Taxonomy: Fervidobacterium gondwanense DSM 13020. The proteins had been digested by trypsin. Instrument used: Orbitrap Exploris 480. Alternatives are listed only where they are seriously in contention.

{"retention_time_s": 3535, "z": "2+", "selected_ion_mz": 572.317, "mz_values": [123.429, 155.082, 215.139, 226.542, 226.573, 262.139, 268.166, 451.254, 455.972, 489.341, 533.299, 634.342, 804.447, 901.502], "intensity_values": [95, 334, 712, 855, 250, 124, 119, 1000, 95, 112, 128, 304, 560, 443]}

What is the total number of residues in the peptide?
It has 11 residues.

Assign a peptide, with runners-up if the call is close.
- ELPGITSIADK (secure)

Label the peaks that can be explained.
155.082	internal-PG
215.139	a2
262.139	y2
268.166	internal-LPG
451.254	y9 2+
533.299	y5
634.342	y6
804.447	y8
901.502	y9

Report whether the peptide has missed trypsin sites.
No site was missed.